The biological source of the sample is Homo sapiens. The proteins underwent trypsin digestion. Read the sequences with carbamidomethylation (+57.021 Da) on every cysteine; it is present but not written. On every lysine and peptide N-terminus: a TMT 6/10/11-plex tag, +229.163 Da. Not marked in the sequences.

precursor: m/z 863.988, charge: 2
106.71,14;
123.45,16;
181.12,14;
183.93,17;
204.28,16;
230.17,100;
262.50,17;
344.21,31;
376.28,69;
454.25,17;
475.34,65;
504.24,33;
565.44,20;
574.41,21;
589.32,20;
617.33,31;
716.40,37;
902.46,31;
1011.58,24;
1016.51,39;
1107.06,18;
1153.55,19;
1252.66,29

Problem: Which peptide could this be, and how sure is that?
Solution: NCLVGENHVVK [0.99]

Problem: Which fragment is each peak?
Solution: intact tag at 230.17; b1+ at 344.21; y1+ at 376.28; y2+ at 475.34; b2+ at 504.24; y3+ at 574.41; a3+ at 589.32; b3+ at 617.33; b4+ at 716.40; b6+ at 902.46; y7+ at 1011.58; b7+ at 1016.51; b8+ at 1153.55

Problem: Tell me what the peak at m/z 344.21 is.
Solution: The ion b1+ accounts for m/z 344.21: the first residue (N), charge 1+.

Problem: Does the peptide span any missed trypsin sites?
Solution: The peptide contains none.

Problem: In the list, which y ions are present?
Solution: y1, y2, y3 and y7.